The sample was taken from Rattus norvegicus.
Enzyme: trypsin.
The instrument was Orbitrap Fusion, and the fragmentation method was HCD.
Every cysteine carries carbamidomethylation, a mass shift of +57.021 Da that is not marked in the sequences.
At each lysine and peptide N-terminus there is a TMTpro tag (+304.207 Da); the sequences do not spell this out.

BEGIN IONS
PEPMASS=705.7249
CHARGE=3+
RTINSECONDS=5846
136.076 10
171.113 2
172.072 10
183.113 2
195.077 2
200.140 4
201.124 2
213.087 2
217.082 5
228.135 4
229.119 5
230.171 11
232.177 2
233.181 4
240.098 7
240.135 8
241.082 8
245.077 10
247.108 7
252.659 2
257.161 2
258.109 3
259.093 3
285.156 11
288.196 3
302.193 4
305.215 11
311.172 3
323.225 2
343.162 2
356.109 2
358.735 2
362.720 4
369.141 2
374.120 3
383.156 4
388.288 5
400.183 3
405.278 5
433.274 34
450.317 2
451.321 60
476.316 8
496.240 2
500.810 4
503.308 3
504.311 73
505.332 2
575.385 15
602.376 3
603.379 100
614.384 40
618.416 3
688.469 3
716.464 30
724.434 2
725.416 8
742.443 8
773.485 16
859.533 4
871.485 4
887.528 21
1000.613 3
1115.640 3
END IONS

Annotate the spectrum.
451.32 -> y1+ +K | 614.38 -> y2+ +Y | 742.44 -> y3+ +Q | 871.49 -> y4+ +E | 433.27 -> b1+ +Q | 504.31 -> b2+ +A | 603.38 -> b3+ +V | 716.46 -> b4+ +I | 773.49 -> b5+ +G | 887.53 -> b6+ +N | 1000.61 -> b7+ +L | 1115.64 -> b8+ +D | 724.43 -> y3-H2O+ | 725.42 -> y3-NH3+ | 405.28 -> a1+ | 476.32 -> a2+ | 575.39 -> a3+ | 688.47 -> a4+ | 859.53 -> a6+ | 171.11 -> AV internal | 172.07 -> GN internal | 200.14 -> NL-CO internal | 201.12 -> LD-CO internal | 217.08 -> DE-CO internal | 228.14 -> NL internal | 229.12 -> LD internal | 240.10 -> EQ-H2O internal | 241.08 -> EE-H2O internal | 245.08 -> DE internal | 258.11 -> EQ internal | 259.09 -> EE internal | 285.16 -> IGN internal | 343.16 -> NLD internal | 356.11 -> DEE-H2O internal | 374.12 -> DEE internal | 400.18 -> GNLD internal | 136.08 -> immonium Y | 305.22 -> tag ion

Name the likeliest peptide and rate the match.
QAVIGNLDEEQYK
Conf.: very strong, 99%

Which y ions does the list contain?
y1, y2, y3 and y4.

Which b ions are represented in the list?
b1, b2, b3, b4, b5, b6, b7 and b8.